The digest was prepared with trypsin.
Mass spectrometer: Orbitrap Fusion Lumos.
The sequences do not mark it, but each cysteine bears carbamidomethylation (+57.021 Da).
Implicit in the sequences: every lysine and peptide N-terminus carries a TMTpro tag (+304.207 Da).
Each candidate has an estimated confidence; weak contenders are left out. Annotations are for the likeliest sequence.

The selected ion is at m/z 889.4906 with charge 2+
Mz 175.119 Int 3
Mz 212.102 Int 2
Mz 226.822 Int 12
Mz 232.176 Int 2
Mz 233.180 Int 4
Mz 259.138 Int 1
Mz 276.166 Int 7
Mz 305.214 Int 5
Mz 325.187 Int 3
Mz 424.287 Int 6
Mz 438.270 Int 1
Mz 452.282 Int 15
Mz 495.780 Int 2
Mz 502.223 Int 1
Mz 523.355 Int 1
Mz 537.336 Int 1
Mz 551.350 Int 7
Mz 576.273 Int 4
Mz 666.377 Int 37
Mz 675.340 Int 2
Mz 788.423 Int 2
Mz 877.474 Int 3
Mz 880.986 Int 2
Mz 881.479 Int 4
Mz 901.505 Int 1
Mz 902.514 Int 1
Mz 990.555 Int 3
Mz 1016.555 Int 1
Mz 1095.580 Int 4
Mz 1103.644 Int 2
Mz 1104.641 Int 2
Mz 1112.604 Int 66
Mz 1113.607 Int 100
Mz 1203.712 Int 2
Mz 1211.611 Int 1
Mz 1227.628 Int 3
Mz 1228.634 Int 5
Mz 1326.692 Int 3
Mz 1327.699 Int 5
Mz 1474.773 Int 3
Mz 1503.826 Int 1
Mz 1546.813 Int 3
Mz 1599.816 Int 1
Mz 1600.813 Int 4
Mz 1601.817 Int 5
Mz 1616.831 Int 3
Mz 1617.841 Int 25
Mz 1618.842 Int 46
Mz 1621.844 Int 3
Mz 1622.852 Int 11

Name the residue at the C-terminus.
That is arginine (R).

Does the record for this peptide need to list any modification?
No, nothing to report.

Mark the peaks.
mz,ion
175.12,y1
276.17,y2
576.27,y5
675.34,y6
788.42,y7
901.51,y8
1112.60,y10
1227.63,y11
1326.69,y12
452.28,b1
551.35,b2
666.38,b3
877.47,b5
990.56,b6
1103.64,b7
259.14,y2-NH3
502.22,y4-NH3
1095.58,y10-NH3
424.29,a1
523.36,a2
880.99,prec-NH3++
212.10,int. PN
325.19,int. PNL
438.27,int. PNLL
537.34,int. PNLLV
305.21,intact tag
902.51,y8 isotope
1104.64,b7 isotope

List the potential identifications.
FVDPNLLVGNETR, 99%